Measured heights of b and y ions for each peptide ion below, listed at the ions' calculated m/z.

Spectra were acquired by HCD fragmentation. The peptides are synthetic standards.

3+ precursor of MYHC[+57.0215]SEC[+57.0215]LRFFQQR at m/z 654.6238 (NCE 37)
175.119 24% "y1"
303.178 3% "y2"
431.236 5% "y3"
432.170 12% "b3"
441.241 2% "y6++"
497.783 2% "y7++"
577.798 10% "y8++"
578.305 15% "y4"
642.319 6% "y9++"
685.835 35% "y10++"
725.373 17% "y5"
765.851 100% "y11++"
834.380 32% "y12++"
915.912 7% "y13++"

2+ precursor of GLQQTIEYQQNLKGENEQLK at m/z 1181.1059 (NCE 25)
388.255 17% "y3"
528.278 19% "b5"
631.341 16% "y5"
641.362 11% "b6"
770.404 17% "b7"
817.405 100% "y7"
860.929 11% "y14++"
917.471 13% "y15++"
933.468 16% "b8"
945.500 61% "y8"
1032.024 47% "y17++"
1051.511 15% "b18++"
1096.053 48% "y18++"
1108.053 64% "b19++"
1152.595 14% "y19++"
1189.585 19% "b10"
1300.686 34% "y11"
1416.712 40% "b12"
1428.744 37% "y12"
1544.807 16% "b13"
1591.807 44% "y13"
1720.850 37% "y14"

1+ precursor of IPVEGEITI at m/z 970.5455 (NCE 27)
211.144 9% "b2"
233.150 3% "y2"
310.213 5% "b3"
439.255 21% "b4"
496.277 11% "b5"
625.319 100% "b6"
661.340 7% "y6"
738.403 62% "b7"
760.409 2% "y7"
839.451 19% "b8"
857.461 23% "y8"